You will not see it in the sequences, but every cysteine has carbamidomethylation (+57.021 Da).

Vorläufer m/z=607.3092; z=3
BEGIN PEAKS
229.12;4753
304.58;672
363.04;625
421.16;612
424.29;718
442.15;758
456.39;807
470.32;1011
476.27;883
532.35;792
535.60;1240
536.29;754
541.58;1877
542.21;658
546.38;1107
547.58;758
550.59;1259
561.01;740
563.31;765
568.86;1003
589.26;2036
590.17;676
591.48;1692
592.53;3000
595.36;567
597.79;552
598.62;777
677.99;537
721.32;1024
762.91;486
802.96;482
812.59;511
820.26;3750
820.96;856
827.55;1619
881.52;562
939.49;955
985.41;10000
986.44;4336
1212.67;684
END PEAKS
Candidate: VNERVMPICLPSKNY (confidence 99%)
Modified residues: only the fixed ones
Chemical formula: C79H130N22O23S2
Monoisotopic mass: 1818.9121 Da
Peak annotations: y(5)^2+ (304.58) | y(3) (424.29) | b(8)^2+ (470.32) | y(13)^3+ (536.29) | y(9)^2+ (546.38) | b(9)^2+ (550.59) | b(10)-H2O^2+ (597.79) | y(6) (721.32) | b(13)^2+ (762.91) | b(14)^2+ (820.26) | y(7) (881.52) | b(8) (939.49) | b(10) (1212.67)

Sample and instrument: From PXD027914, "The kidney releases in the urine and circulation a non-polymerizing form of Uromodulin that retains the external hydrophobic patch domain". Species: Homo sapiens. The proteins had been digested by chymotrypsin. Fragmentation was done with CID. Low-resolution MS/MS; allow 0.5 m/z on fragment masses.